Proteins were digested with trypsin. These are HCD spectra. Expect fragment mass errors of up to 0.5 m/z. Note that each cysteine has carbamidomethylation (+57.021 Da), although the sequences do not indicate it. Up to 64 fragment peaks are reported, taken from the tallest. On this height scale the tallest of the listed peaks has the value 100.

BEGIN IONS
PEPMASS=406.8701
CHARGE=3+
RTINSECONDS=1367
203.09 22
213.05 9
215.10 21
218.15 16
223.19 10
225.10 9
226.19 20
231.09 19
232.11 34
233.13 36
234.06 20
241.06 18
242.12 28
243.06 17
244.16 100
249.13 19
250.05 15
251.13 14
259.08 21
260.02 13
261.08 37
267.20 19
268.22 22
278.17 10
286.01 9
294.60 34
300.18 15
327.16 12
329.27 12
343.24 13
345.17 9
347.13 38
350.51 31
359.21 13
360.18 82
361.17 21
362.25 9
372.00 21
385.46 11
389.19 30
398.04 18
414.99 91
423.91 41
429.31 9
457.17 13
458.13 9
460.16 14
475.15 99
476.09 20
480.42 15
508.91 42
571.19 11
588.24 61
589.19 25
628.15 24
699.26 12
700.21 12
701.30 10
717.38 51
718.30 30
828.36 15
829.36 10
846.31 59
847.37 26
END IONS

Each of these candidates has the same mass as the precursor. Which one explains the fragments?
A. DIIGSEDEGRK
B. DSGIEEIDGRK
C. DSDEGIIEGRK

B, sequence DSGIEEIDGRK. For the b and y ions, the match counts are 1 for A, 12 for B and 3 for C.

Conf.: 0.99
Peaks accounted for:
ion	m/z
b2	203.09
a3	232.11
y5++	294.60
y6++	359.21
y3	360.18
y3 isotope	361.17
y7++	423.91
y4-H2O	457.17
y4	475.15
y4 isotope	476.09
y8++	480.42
y9++	508.91
y5	588.24
y5 isotope	589.19
y6	717.38
y6 isotope	718.30
y7	846.31
y7 isotope	847.37